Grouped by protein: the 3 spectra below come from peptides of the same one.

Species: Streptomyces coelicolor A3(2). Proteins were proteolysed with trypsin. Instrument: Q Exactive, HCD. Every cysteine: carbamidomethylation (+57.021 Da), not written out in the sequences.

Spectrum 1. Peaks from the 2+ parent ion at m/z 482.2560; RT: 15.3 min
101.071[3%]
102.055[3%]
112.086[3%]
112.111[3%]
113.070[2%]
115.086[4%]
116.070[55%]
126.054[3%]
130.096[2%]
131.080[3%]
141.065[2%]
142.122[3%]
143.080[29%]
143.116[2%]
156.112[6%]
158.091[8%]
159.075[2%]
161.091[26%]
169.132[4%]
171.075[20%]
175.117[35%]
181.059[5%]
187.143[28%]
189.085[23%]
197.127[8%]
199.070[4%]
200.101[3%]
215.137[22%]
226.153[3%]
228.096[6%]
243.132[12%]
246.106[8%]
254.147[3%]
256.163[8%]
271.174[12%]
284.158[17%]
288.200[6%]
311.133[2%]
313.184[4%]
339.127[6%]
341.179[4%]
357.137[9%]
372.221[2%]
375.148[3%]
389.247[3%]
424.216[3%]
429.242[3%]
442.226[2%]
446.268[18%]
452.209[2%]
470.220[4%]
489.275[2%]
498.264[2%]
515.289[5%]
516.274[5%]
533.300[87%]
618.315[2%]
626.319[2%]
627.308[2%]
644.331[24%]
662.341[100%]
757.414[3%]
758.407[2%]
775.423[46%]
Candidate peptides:
1. STIESGTIR (prob. 0.99)
Ions assigned:
immonium E: 102.055
immonium R-NH3: 112.086
internal GT-CO: 131.080
internal GT-H2O: 141.065
y1-NH3: 158.091
internal GT: 159.075
a2: 161.091
b2-H2O: 171.075
y1: 175.117
internal TI-CO: 187.143
b2: 189.085
internal TI-H2O: 197.127
internal TI: 215.137
internal SGT-H2O: 228.096
internal IE: 243.132
internal SGT: 246.106
y2-NH3: 271.174
b3-H2O: 284.158
y2: 288.200
y3-NH3: 372.221
internal ESGT: 375.148
y3: 389.247
y4-NH3: 429.242
y4: 446.268
y5-H2O: 515.289
y5-NH3: 516.274
y5: 533.300
y6-H2O: 644.331
y6: 662.341
y7-H2O: 757.414
y7: 775.423

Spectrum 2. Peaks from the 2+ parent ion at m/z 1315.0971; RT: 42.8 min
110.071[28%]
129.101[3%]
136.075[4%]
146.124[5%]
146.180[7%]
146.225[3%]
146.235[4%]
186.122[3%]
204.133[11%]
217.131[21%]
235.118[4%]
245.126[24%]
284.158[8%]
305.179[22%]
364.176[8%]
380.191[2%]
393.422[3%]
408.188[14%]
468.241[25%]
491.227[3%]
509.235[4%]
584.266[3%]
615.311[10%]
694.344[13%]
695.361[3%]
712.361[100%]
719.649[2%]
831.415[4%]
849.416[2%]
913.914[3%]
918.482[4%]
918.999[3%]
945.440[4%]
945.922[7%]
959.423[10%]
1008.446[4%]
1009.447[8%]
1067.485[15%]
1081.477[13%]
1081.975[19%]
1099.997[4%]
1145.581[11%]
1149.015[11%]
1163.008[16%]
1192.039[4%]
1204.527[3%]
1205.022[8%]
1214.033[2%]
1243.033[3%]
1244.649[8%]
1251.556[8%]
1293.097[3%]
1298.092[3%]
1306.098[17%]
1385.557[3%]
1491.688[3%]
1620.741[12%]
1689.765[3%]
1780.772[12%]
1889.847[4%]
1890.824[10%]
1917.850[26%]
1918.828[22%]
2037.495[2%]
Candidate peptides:
1. STIESGTIRAEVCSECHPFYTGK (prob. 0.99)
Ions assigned:
immonium H: 110.071
y1-H2O: 129.101
immonium Y: 136.075
y2-H2O: 186.122
y2: 204.133
internal PF-CO: 217.131
internal HP: 235.118
internal PF: 245.126
b3-H2O: 284.158
y3: 305.179
internal PFY: 408.188
y4: 468.241
internal PFYT: 509.235
y5: 615.311
y6-H2O: 694.344
y6: 712.361
y7-H2O: 831.415
y7: 849.416
b17++: 959.423
y8: 1009.447
b19++: 1081.477
b19++ isotope: 1081.975
y19++: 1099.997
b11: 1145.581
b20++: 1163.008
b21-H2O++: 1204.527
b21-NH3++: 1205.022
b12: 1244.649
precursor-H2O++: 1306.098
y11: 1385.557
b14: 1491.688
b15: 1620.741
b16: 1780.772
b17: 1917.850

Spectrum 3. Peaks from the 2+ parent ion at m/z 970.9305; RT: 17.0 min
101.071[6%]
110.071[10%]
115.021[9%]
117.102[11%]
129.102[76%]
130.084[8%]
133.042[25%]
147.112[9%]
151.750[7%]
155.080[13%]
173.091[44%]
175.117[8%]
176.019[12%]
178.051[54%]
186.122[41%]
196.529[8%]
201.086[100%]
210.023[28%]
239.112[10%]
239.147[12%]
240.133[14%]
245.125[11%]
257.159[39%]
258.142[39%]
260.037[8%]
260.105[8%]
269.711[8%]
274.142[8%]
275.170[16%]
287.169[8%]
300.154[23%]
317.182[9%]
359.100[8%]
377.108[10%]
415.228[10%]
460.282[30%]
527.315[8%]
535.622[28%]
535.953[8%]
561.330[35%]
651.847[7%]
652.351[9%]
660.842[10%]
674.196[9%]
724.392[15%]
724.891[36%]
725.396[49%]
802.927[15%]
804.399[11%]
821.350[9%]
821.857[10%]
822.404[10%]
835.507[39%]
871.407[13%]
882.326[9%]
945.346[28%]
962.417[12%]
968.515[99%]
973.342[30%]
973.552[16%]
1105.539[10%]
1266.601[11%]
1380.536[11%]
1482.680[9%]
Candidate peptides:
1. AEVCSECHPFYTGKQK (prob. 0.99)
Ions assigned:
immonium Q: 101.071
immonium H: 110.071
y1-H2O: 129.102
y1-NH3: 130.084
immonium C(cam): 133.042
y1: 147.112
a2: 173.091
b2: 201.086
y2-H2O: 257.159
y2-NH3: 258.142
y2: 275.170
internal TGK: 287.169
b3: 300.154
internal CSE-H2O: 359.100
internal CSE: 377.108
internal TGKQ: 415.228
y4: 460.282
y5: 561.330
y6: 724.392
y13++: 821.350
y13++ isotope: 821.857
a8: 945.346
precursor-NH3++: 962.417
y8: 968.515
b8: 973.342
b11: 1380.536

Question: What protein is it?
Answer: Large ribosomal subunit protein bL31 (rpmE, Q9K4E5).

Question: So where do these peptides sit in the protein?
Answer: STIESGTIR (26-34), STIESGTIRAEVCSECHPFYTGK (26-48), AEVCSECHPFYTGKQK (35-50).

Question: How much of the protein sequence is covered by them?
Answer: In residues: 25 of 74, or 34%.